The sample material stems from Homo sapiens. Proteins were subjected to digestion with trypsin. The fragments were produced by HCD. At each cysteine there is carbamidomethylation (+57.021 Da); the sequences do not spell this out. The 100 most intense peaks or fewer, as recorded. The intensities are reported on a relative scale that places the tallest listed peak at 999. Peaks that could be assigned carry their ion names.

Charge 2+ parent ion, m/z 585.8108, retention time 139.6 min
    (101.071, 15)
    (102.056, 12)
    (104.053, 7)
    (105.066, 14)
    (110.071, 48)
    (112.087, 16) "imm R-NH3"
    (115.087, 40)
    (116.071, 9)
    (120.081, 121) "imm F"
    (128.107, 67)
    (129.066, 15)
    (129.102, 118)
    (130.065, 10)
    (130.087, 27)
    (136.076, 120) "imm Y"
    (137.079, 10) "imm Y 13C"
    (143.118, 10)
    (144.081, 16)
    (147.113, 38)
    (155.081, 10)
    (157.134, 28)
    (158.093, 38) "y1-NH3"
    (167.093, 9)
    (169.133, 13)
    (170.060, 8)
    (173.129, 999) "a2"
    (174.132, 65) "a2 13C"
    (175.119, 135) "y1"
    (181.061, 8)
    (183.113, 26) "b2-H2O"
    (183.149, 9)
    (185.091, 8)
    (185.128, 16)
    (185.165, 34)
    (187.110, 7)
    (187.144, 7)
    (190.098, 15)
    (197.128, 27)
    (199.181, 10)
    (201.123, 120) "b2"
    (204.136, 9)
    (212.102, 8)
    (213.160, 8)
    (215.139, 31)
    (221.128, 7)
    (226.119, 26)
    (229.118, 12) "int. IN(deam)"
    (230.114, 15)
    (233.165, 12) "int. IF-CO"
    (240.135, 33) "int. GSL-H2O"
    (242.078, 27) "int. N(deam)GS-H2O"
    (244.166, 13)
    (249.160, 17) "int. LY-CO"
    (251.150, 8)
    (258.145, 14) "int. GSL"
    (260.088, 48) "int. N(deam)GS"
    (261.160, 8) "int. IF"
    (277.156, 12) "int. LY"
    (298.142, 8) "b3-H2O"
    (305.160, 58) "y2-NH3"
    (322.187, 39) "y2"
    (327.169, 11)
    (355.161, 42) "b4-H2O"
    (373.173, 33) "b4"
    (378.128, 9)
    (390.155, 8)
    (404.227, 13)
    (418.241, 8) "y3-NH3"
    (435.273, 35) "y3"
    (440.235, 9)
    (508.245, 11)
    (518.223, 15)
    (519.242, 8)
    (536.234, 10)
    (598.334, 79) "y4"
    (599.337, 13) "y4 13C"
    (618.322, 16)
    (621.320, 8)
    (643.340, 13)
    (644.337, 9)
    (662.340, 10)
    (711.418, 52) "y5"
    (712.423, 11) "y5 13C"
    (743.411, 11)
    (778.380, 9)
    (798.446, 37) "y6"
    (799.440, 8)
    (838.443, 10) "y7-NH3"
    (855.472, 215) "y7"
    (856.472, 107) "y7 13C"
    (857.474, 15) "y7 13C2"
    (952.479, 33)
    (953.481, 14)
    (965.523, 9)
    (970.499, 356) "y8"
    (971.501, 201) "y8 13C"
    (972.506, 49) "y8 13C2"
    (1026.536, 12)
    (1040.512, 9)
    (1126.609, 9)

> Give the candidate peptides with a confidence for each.
SIN(deam)GSLYIFR
Posterior probability: 99%
Close rivals: none

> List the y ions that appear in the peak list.
y1, y2, y3, y4, y5, y6, y7 and y8.